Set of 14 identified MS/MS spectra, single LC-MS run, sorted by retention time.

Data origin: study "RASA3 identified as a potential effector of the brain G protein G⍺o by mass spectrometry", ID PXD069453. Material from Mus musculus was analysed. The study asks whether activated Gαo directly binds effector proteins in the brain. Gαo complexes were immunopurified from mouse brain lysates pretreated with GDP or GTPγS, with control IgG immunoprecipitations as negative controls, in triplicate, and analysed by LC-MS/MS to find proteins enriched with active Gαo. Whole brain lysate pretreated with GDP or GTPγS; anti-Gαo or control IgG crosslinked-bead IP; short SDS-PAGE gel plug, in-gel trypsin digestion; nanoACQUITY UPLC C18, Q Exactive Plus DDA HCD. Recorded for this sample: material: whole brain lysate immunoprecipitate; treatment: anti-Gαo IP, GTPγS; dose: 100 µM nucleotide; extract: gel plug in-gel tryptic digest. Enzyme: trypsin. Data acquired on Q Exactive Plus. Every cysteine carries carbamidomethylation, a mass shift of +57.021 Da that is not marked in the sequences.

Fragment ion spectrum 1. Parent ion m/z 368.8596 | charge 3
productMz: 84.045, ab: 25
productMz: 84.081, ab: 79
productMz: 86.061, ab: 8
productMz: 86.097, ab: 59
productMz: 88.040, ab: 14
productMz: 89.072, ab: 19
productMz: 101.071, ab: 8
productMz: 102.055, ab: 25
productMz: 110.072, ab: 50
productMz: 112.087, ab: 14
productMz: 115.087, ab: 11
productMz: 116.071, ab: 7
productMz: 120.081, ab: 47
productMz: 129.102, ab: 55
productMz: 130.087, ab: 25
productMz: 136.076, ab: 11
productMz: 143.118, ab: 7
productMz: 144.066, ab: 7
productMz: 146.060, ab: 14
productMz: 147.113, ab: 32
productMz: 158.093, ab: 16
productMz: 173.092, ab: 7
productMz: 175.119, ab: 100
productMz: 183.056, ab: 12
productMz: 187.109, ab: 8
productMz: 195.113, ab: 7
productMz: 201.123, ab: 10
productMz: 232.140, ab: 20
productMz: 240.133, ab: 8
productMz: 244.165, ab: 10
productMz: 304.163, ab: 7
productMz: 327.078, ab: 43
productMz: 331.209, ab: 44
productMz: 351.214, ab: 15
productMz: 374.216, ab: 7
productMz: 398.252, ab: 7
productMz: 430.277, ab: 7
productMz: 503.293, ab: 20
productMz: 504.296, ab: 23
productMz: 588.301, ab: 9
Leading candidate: SNDKETVVGR
Estimated confidence: 90%
Mass error: -0.1 ppm; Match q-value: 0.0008
Peak assignments: y1 = 175.12, Imm-K-NH3 = 84.08, y3 = 331.21, Imm-E = 102.06, Imm-E-H2O = 84.05, y2 = 232.14, y1-NH3 = 158.09, Imm-D = 88.04, Imm-R-NH3 = 112.09, y4 = 430.28

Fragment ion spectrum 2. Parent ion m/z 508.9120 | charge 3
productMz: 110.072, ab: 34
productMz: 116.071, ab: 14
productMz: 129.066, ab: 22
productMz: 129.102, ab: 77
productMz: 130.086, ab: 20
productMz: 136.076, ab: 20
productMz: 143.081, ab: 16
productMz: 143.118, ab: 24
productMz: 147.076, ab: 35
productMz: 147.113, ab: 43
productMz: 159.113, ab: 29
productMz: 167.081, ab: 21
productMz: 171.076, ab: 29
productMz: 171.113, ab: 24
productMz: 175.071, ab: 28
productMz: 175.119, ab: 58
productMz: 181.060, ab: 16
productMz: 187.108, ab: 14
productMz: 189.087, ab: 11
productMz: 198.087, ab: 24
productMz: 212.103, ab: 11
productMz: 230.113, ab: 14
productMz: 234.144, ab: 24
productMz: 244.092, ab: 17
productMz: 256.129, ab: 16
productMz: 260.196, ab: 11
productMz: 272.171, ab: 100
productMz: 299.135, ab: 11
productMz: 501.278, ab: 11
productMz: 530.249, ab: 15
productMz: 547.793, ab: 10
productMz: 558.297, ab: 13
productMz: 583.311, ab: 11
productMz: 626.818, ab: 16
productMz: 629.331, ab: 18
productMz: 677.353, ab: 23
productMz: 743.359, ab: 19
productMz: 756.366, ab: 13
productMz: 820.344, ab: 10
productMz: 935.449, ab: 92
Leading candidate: SSVSTQPSMKEESK
Estimated confidence: 90%
Mass error: +0.3 ppm; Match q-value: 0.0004
Peak assignments: y8 = 935.45, y1-H2O = 129.10, y1 = 147.11, a2 = 147.08, b2 = 175.07, y2 = 234.14, y1-NH3 = 130.09, b3-H2O = 256.13, b8-H2O = 756.37

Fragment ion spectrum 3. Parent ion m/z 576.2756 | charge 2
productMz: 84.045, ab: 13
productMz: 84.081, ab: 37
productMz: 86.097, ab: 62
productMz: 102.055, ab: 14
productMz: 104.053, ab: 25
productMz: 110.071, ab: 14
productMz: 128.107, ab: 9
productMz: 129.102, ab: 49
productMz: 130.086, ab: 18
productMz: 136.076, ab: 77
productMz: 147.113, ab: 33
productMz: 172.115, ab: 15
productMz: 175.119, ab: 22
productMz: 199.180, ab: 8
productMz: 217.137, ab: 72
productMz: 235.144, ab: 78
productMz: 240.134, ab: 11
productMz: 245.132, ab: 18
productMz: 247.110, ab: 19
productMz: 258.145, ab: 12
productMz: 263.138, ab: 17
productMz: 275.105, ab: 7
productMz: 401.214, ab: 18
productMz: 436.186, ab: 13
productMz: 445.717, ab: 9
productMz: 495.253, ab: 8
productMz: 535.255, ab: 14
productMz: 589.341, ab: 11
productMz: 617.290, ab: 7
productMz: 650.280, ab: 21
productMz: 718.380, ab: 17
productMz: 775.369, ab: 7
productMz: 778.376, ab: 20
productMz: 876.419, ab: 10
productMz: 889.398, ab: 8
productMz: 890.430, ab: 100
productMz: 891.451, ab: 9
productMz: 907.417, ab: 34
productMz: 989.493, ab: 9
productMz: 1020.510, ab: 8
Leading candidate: MLEKDVCEK
Estimated confidence: 99%
Mass error: +0.4 ppm; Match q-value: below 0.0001
Peak assignments: a2 = 217.14, Imm-L/I = 86.10, y1-H2O = 129.10, Imm-K-NH3 = 84.08, y7 = 907.42, y1 = 147.11, Imm-M = 104.05, y5 = 650.28, y6 = 778.38, b2 = 245.13, y1-NH3 = 130.09, y4 = 535.26, Imm-E = 102.06, y3 = 436.19, Imm-E-H2O = 84.05, y2-H2O = 258.15, y8 = 1020.51, b5 = 617.29

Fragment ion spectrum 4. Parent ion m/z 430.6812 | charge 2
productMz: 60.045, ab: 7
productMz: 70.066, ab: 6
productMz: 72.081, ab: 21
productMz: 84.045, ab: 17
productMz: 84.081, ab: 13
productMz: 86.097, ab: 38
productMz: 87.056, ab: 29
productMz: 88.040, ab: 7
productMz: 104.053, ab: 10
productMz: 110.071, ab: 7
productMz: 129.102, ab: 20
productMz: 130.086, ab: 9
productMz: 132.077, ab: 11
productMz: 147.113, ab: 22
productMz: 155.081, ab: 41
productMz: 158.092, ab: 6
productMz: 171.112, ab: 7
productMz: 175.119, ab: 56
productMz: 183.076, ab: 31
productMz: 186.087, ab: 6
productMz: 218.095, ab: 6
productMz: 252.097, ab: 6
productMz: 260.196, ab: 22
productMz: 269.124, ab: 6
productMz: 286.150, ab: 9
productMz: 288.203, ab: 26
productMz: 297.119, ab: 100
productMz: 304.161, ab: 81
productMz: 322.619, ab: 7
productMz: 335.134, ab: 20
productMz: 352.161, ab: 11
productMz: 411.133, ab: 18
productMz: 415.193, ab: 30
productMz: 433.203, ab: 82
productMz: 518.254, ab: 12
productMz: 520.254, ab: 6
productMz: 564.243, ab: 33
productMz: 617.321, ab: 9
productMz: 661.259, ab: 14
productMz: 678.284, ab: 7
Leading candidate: [Gln->pyro-Glu]-QANMEER
Estimated confidence: 99%
Mass error: -1.8 ppm; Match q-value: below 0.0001
Peak assignments: b3 = 297.12, y3 = 433.20, y2 = 304.16, y1 = 175.12, a2 = 155.08, y4 = 564.24, b2 = 183.08, y3-H2O = 415.19, Imm-N = 87.06, b4-NH3 = 411.13, a1 = 84.05, y5-NH3 = 661.26, Imm-M = 104.05, y2-H2O = 286.15, y5 = 678.28, a3 = 269.12, y1-NH3 = 158.09, internal AN = 186.09

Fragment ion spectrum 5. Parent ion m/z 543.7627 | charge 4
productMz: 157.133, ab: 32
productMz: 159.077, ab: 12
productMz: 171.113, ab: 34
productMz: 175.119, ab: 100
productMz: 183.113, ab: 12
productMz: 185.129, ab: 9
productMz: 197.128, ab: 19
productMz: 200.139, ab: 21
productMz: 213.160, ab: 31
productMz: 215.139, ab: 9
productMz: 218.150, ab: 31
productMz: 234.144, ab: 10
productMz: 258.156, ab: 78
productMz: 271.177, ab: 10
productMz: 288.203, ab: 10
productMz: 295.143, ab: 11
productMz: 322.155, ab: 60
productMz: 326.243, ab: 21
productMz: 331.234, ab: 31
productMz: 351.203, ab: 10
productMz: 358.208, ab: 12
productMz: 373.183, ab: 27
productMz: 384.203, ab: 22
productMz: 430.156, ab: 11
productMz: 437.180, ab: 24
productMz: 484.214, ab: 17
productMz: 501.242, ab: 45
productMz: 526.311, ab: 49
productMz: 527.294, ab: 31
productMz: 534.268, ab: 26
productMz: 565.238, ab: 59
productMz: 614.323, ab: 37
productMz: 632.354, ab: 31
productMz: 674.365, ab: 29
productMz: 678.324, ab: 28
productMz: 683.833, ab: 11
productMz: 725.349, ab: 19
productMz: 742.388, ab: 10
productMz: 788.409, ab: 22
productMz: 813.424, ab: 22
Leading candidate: KALEDETKNHEAQIQDM[Oxidation]R
Estimated confidence: 90%
Mass error: -2.8 ppm; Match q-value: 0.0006
Peak assignments: y1 = 175.12, y2-CH4SO = 258.16, y2 = 322.16, y4 = 565.24, y4-CH4SO = 501.24, y5-CH4SO = 614.32, y5 = 678.32, y3-CH4SO = 373.18, y3 = 437.18, y7-CH4SO = 813.42, b2 = 200.14, b2-NH3 = 183.11, b12 2+ = 683.83, y6-CH4SO = 742.39

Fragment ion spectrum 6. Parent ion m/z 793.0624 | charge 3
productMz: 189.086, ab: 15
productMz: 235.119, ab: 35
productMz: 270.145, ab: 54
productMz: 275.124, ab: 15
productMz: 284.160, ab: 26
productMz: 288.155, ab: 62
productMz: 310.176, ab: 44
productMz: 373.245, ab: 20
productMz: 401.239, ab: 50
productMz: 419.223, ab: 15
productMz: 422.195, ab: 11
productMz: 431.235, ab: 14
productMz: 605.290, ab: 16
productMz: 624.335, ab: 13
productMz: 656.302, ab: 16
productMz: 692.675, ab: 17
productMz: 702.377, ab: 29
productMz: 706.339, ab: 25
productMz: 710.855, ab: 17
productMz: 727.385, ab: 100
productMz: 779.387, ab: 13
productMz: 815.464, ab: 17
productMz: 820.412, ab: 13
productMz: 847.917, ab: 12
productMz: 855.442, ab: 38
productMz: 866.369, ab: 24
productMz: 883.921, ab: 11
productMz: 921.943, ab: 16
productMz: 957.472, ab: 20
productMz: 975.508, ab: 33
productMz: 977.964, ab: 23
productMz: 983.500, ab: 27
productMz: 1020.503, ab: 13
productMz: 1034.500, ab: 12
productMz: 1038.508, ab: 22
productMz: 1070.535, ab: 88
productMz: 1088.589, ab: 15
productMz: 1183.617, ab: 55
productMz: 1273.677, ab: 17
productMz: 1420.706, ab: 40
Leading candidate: TSLPHFHHPETTRPDSNIYK
Estimated confidence: 90%
Mass error: +1.8 ppm; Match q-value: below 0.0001
Peak assignments: y2 = 310.18, y12 = 1420.71, b3-H2O = 284.16, b17 2+ = 977.96, y17 2+ = 1038.51, b8 = 957.47, y17 3+ = 692.68, y12 2+ = 710.86, internal PHFHH = 656.30, b2 = 189.09, y13 2+ = 779.39, b7 = 820.41, y5 = 624.34, b18 2+ = 1034.50, y14 2+ = 847.92, internal HFH = 422.20

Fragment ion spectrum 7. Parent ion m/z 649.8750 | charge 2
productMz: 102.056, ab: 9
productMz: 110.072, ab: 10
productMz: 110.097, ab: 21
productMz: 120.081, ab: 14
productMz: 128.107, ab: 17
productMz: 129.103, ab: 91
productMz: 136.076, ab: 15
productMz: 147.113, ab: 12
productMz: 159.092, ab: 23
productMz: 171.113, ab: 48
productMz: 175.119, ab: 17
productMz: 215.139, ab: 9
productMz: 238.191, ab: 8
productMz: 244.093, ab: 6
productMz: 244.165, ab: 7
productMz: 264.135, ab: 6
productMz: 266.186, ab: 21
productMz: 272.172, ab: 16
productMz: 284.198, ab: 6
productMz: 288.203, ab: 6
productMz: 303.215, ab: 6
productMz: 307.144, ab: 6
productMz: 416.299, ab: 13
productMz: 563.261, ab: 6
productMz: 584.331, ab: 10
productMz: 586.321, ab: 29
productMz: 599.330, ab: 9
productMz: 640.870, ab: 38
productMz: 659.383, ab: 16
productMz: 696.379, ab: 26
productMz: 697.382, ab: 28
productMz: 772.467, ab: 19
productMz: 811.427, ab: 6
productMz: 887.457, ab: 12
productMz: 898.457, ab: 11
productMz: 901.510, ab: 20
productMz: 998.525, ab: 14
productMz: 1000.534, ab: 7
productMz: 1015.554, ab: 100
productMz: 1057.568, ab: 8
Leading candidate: QDLAVLQDKLR
Estimated confidence: 99%
Mass error: +0.0 ppm; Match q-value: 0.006
Peak assignments: parent-H2O 2+ = 640.87, y6 = 772.47, y1 = 175.12, y5 = 659.38, y3 = 416.30, b2 = 244.09, y2 = 288.20

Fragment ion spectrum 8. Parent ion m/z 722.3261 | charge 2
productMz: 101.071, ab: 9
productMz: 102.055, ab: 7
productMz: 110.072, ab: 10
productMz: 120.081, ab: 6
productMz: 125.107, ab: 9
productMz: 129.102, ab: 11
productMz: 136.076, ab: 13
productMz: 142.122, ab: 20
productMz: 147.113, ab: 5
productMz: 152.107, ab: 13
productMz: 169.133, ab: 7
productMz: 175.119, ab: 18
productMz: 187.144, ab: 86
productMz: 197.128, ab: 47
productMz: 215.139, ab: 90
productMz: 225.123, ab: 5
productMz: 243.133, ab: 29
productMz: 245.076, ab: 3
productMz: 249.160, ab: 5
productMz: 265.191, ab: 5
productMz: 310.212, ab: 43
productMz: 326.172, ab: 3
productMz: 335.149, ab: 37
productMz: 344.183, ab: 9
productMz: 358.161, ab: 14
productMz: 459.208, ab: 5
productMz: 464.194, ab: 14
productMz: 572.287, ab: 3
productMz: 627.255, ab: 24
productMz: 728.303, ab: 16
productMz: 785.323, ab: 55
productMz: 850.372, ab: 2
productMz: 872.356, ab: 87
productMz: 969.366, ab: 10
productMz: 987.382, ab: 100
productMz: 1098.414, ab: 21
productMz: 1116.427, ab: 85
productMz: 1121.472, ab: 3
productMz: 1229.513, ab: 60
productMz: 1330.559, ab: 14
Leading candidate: LTLEDSGTYECR
Estimated confidence: 99%
Mass error: +2.0 ppm; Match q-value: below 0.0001
Peak assignments: y8 = 987.38, b2 = 215.14, y7 = 872.36, a2 = 187.14, y9 = 1116.43, y10 = 1229.51, y6 = 785.32, b2-H2O = 197.13, b3-H2O = 310.21, y2 = 335.15, internal LE = 243.13, y4 = 627.26, y9-H2O = 1098.41, y1 = 175.12, y5 = 728.30, y3 = 464.19, internal LED = 358.16, y11 = 1330.56, Imm-Y = 136.08, y8-H2O = 969.37, internal TLE = 344.18, Imm-E = 102.06, internal TLED = 459.21, internal LE-H2O = 225.12, internal ED = 245.08, internal TLE-H2O = 326.17, b5 = 572.29

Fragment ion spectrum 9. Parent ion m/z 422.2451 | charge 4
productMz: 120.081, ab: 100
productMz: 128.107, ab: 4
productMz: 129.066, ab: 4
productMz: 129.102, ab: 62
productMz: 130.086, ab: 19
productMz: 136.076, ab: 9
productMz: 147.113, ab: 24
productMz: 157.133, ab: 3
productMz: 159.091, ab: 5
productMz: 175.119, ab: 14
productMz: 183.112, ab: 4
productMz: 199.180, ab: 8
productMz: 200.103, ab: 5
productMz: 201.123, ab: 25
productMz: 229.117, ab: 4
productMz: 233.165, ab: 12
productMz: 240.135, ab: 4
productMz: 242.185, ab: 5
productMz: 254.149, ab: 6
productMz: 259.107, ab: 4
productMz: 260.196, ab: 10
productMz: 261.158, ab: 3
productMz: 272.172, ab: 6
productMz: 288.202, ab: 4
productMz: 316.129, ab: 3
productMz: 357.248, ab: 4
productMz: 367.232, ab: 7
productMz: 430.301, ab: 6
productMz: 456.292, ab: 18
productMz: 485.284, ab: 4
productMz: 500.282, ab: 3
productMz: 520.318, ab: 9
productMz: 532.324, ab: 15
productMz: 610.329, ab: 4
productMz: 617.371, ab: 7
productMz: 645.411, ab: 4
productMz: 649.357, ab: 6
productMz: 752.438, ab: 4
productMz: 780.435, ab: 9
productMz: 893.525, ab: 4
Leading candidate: FLKEEPQRLDGLLK
Estimated confidence: 99%
Mass error: +0.1 ppm; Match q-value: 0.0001
Peak assignments: Imm-F = 120.08, y1-H2O = 129.10, internal LD-CO = 201.12, y1 = 147.11, y1-NH3 = 130.09, a2 = 233.17, y2 = 260.20, y9 2+ = 520.32, y11 2+ = 649.36, y4 = 430.30, y2-H2O = 242.19, internal LD = 229.12, internal PQRLD = 610.33, b4-H2O = 500.28, b2 = 261.16

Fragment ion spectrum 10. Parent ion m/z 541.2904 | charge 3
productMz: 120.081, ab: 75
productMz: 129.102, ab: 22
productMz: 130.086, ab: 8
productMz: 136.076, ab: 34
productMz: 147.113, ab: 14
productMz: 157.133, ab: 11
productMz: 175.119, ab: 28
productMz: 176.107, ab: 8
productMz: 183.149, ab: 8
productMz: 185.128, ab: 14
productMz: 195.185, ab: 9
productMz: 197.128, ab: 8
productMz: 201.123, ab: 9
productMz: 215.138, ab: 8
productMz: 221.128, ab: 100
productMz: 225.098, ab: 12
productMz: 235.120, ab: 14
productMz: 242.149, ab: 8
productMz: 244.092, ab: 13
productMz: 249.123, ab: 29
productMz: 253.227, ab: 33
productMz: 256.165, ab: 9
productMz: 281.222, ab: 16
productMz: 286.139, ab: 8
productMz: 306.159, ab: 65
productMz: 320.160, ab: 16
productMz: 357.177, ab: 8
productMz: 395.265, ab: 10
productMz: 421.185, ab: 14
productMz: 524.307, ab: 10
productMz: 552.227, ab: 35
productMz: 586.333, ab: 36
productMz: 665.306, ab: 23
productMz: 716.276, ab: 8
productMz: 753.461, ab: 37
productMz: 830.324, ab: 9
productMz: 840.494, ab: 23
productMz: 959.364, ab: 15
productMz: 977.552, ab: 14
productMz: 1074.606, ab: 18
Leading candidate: TFAMPPHSPSLIAPR
Estimated confidence: 99%
Mass error: +2.9 ppm; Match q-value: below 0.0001
Peak assignments: a2 = 221.13, Imm-F = 120.08, y7 = 753.46, y11 2+ = 586.33, b2 = 249.12, y1 = 175.12, y8 = 840.49, y10 = 1074.61, b3 = 320.16, internal PH = 235.12, internal IA = 185.13, y9 = 977.55, internal HS = 225.10, internal IA-CO = 157.13, internal LIAP = 395.27, internal SL = 201.12

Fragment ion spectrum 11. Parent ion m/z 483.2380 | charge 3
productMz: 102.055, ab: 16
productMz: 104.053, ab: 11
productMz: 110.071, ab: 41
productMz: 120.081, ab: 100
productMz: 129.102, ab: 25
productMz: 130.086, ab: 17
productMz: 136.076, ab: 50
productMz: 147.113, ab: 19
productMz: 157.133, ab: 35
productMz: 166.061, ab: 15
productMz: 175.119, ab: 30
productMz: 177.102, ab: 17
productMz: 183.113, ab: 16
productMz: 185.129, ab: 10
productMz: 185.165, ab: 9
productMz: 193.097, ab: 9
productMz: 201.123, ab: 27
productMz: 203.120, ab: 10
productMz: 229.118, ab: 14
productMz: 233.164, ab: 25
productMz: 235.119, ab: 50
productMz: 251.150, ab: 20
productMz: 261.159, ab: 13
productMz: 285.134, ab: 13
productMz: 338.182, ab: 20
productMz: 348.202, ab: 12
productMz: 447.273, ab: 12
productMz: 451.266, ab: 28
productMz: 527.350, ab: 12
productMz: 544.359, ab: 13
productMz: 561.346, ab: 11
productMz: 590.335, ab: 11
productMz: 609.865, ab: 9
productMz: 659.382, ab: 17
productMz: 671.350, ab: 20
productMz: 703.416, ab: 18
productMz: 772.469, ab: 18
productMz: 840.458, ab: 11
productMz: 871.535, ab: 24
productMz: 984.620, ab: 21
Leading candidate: FHSYLEGYIYR
Estimated confidence: 99%
Mass error: -0.7 ppm; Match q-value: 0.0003
Peak assignments: Imm-F = 120.08, Imm-Y = 136.08, Imm-H = 110.07, y1 = 175.12, y3 = 451.27, y2 = 338.18, y5 = 671.35, Imm-E = 102.06, b2 = 285.13

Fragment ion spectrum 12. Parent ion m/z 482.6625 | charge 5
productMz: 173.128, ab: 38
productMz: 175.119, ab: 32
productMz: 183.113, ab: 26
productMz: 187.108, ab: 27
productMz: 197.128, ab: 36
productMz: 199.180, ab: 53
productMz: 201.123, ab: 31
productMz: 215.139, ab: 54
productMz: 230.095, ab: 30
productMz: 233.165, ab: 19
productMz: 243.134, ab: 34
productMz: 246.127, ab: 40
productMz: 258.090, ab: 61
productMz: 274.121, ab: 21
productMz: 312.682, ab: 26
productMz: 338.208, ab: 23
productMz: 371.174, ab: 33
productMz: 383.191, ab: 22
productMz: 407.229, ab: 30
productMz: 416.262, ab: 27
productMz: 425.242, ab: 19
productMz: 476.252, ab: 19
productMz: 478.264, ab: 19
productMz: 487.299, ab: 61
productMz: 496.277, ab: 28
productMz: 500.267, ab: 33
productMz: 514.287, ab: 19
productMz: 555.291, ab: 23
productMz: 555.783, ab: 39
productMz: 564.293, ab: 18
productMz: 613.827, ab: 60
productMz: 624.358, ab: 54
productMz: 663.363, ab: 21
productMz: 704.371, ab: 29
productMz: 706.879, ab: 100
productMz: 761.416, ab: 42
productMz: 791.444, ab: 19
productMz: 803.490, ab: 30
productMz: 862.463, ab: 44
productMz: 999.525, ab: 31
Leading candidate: ELISAPCLISVVQHTHHAIQR
Estimated confidence: 99%
Mass error: +0.6 ppm; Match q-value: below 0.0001
Peak assignments: y12 2+ = 706.88, y4 = 487.30, internal PC = 258.09, y10 2+ = 613.83, a2 = 215.14, y5 = 624.36, y7 = 862.46, y6 = 761.42, internal CL-CO = 246.13, y9-NH3 2+ = 555.78, internal IS-CO = 173.13, b2 = 243.13, y8 2+ = 500.27, internal PCL = 371.17, y1 = 175.12, y8 = 999.53, internal IS = 201.12, internal PC-CO = 230.10, b5-H2O = 496.28, y3 = 416.26, internal SV = 187.11, internal IS-H2O = 183.11, y5 2+ = 312.68, b3-H2O = 338.21, y9-H2O 2+ = 555.29, y11 2+ = 663.36, internal CL = 274.12, b5 = 514.29, b4-H2O = 425.24, y9 2+ = 564.29

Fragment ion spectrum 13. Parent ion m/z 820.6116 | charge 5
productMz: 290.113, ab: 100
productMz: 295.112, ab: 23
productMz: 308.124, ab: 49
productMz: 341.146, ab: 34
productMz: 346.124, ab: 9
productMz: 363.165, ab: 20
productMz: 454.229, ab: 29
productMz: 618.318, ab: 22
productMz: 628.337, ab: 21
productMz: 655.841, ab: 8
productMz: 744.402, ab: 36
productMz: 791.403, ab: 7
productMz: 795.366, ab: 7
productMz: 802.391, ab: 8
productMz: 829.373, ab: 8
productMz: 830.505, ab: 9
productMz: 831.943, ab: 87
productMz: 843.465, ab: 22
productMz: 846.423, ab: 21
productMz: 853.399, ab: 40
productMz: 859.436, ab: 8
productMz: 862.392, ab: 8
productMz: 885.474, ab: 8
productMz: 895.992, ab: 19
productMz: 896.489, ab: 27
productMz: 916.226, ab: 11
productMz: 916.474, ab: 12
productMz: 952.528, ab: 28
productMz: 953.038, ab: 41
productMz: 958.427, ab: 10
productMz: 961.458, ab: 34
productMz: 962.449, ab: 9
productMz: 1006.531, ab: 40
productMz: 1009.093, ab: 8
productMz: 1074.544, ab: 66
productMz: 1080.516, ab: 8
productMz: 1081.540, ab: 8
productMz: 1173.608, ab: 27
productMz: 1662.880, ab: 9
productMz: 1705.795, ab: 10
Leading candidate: GSYMEVEDNRSQVETEDLILKPGVVHVIDIDRGEEK
Estimated confidence: 90%
Mass error: +0.0 ppm; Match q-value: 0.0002
Peak assignments: b3-H2O = 290.11, y15 2+ = 831.94, y9 = 1074.54, b3 = 308.12, y17 2+ iso1 = 953.04, y8 = 961.46, y17 2+ = 952.53, y16 2+ iso1 = 896.49, y10 = 1173.61, internal YM = 295.11, y5 = 618.32, y7 = 846.42, y16 2+ = 895.99, internal TED = 346.12, y15 = 1662.88, y11 2+ = 655.84

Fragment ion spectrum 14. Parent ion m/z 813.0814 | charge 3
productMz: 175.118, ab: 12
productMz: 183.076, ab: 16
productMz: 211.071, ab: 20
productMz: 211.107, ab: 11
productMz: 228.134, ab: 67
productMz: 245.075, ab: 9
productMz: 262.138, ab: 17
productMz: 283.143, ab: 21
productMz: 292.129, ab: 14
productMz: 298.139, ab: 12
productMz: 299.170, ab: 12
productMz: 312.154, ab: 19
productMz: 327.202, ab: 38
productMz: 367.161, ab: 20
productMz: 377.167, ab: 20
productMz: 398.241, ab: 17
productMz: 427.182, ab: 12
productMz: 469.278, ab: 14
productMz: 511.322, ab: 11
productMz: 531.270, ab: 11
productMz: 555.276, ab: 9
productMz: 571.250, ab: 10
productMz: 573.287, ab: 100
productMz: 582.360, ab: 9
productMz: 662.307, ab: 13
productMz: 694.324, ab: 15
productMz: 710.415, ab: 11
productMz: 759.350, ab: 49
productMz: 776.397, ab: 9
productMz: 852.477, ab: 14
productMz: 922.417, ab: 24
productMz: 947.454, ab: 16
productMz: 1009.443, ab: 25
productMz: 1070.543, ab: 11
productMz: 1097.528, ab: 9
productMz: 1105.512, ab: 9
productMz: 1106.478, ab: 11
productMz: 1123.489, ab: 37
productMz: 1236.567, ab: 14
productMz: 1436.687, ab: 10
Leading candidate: INVLAAQYQSLLNSYGEPVDDK
Estimated confidence: 99%
Mass error: +2.1 ppm; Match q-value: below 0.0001
Peak assignments: y5 = 573.29, b2 = 228.13, y7 = 759.35, b3 = 327.20, y10 = 1123.49, y9 = 1009.44, y8 = 922.42, y3 = 377.17, internal PVD = 312.15, internal NVLA = 398.24, y2 = 262.14, y11 = 1236.57, internal QY = 292.13, internal PVDD = 427.18, b2-NH3 = 211.11, b5 = 511.32, b7 = 710.42, y13 = 1436.69, b6 = 582.36, y5-H2O = 555.28